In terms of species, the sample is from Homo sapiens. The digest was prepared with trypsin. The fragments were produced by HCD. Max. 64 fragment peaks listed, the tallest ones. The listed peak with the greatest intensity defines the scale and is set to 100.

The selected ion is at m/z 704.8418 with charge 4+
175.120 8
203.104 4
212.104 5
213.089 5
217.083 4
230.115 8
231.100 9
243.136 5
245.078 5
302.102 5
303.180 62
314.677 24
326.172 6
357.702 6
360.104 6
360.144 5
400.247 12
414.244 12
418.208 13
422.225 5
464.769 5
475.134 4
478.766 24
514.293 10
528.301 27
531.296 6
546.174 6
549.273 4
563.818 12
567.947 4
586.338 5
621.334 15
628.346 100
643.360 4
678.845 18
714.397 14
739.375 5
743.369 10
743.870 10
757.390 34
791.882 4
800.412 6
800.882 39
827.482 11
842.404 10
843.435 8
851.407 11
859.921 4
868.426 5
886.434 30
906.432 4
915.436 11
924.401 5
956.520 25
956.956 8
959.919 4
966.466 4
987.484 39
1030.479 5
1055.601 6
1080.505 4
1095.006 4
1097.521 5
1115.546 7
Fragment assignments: [(175.12, "y1+"), (303.18, "y2+"), (418.21, "y3+"), (531.30, "y4+"), (628.35, "y5+"), (314.68, "y5++"), (757.39, "y6+"), (886.43, "y7+"), (987.48, "y8+"), (1115.55, "y9+"), (586.34, "b5+"), (643.36, "b6+"), (714.40, "b7+"), (357.70, "b7++"), (827.48, "b8+"), (956.52, "b9+"), (478.77, "b9++"), (1055.60, "b10+"), (528.30, "b10++"), (563.82, "b11++"), (621.33, "b12++"), (678.85, "b13++"), (743.37, "b14++"), (800.88, "b15++"), (851.41, "b16++"), (567.95, "b16+++"), (915.44, "b17++"), (1030.48, "b19++"), (1095.01, "b20++"), (739.38, "y6-H2O+"), (868.43, "y7-H2O+"), (549.27, "y9-H2O++"), (791.88, "b15-H2O++"), (842.40, "b16-H2O++"), (906.43, "b17-H2O++"), (956.96, "b18-H2O++"), (203.10, "ET-CO internal"), (212.10, "TQ-H2O internal"), (213.09, "ET-H2O internal"), (217.08, "DT internal"), (230.12, "TQ internal"), (231.10, "ET internal"), (243.14, "LE internal"), (245.08, "DE internal"), (302.10, "ADD internal"), (326.17, "PLD internal"), (360.10, "DDE internal"), (360.14, "TEE internal"), (475.13, "DDED internal"), (743.87, "b14++ isotope")]
Sequences that fit:
1. RKETAGALEVADDEDTQTEEPLDQR 0.99
Formula: C114H186N34O49 | Precursor mass error: +9.7 ppm | Backbone bonds with an ion: 20 of 24